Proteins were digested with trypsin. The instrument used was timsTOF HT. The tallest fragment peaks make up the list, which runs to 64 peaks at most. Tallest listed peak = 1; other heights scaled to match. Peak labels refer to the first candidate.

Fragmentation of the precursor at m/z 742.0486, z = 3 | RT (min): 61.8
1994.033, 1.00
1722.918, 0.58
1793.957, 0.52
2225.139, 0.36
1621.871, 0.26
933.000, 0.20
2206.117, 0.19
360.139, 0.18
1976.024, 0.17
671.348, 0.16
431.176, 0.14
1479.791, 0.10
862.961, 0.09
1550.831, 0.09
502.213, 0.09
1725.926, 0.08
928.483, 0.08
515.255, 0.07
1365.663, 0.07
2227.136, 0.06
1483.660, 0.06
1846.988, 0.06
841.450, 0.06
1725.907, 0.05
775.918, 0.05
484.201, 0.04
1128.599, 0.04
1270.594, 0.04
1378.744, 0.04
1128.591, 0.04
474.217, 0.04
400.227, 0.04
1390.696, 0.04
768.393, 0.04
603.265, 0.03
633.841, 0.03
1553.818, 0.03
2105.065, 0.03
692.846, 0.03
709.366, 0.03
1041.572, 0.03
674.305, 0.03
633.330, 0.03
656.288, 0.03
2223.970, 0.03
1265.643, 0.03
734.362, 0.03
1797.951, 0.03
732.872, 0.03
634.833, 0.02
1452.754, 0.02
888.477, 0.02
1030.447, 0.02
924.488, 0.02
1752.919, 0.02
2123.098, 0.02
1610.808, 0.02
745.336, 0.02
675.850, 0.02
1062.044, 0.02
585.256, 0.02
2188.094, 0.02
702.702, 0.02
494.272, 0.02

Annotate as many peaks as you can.
400.23 -> y3 +QPR; 515.26 -> y4 +D; 671.35 -> y6 +GV; 841.45 -> y8 +VA; 928.48 -> y9 +S; 1041.57 -> y10 +L; 1128.60 -> y11 +S; 1265.64 -> y12 +H; 633.33 -> y12++; 1378.74 -> y13 +L; 1479.79 -> y14 +T; 1550.83 -> y15 +A; 775.92 -> y15++; 1621.87 -> y16 +A; 1722.92 -> y17 +T; 1793.96 -> y18 +A; 933.00 -> y19++ +A; 1994.03 -> y20 +E; 2123.10 -> y21 +E; 1062.04 -> y21++; 360.14 -> b3 +TEE; 431.18 -> b4 +A; 502.21 -> b5 +A; 603.27 -> b6 +T; 674.31 -> b7 +A; 745.34 -> b8 +A; 1610.81 -> b17; 888.48 -> y18-H2O++; 1846.99 -> y19-H2O; 924.49 -> y19-NH3++; 1976.02 -> y20-H2O; 2105.07 -> y21-H2O; 484.20 -> b5-H2O; 585.26 -> b6-H2O; 656.29 -> b7-H2O; 1365.66 -> b14-H2O; 732.87 -> b15-H2O++; 768.39 -> b16-H2O++; 474.22 -> a5

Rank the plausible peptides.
{"TEEAATAATLHSLSVAGVDQPR": 0.99}

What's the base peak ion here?
The ion y20 gives the peak at m/z 1994.033; it corresponds to the last 20 residues (EAATAATLHSLSVAGVDQPR), charge 1+.

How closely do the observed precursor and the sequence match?
The mass error is +4.9 ppm, as the calculated m/z is 742.0450.